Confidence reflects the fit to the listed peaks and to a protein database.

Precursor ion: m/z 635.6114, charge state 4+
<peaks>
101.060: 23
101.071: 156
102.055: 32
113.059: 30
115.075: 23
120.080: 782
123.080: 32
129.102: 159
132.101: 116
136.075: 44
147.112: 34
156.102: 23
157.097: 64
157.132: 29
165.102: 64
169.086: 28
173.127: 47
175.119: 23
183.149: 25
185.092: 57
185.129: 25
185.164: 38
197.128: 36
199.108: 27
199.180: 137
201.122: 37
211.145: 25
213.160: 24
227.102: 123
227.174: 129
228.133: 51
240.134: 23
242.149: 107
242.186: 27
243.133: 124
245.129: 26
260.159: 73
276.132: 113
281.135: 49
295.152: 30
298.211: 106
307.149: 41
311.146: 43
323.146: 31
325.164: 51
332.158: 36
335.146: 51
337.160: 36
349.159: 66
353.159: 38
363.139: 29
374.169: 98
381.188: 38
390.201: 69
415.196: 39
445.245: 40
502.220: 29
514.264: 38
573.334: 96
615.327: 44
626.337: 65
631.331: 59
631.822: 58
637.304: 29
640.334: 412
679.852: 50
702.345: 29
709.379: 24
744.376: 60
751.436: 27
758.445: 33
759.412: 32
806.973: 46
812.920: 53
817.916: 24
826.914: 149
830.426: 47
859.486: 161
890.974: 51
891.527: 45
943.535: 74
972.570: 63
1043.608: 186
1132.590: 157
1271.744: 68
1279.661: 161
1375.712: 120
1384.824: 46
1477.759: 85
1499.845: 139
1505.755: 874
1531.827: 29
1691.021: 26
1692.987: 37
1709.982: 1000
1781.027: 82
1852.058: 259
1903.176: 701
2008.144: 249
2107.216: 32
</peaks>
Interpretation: SPFTVGVAAPLDLSKIKLNGLENR 50% or SPFTVGVAAPLDLSKIKINGLENR 50%
Ions assigned (best match):
102.055,imm(E)
120.080,imm(F)
157.097,a2
175.119,y1
185.092,b2
228.133,int. GVA
240.134,int. AAP
242.149,int. VAA
332.158,b3
415.196,b4-H2O
445.245,int. PFTV
514.264,b5-H2O
702.345,y6
759.412,b8
806.973,y14 2+
830.426,b9
943.535,y8
1271.744,y11
1384.824,y12
1499.845,y13
1692.987,y15-NH3
1709.982,y15
1781.027,y16
1852.058,y17
2008.144,y19
2107.216,y20

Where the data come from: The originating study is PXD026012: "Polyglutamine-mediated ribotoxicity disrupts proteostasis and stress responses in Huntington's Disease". Organisms in this study: Homo sapiens and Mus musculus. Polysome or detergent-resistant aggregate proteins precipitated with methanol-chloroform, reduced, alkylated and trypsin digested in urea. Peptides were separated by nanoLC on a C18 EASY-Spray column and analysed by data-dependent MS/MS on a Q Exactive Plus or Orbitrap Elite. Experimental condition: method: HCD, Orbitrap MS/MS peak list (MaxQuant). Digestion: trypsin. Where isotope peaks gave a fragment's charge, it was converted to its singly charged m/z.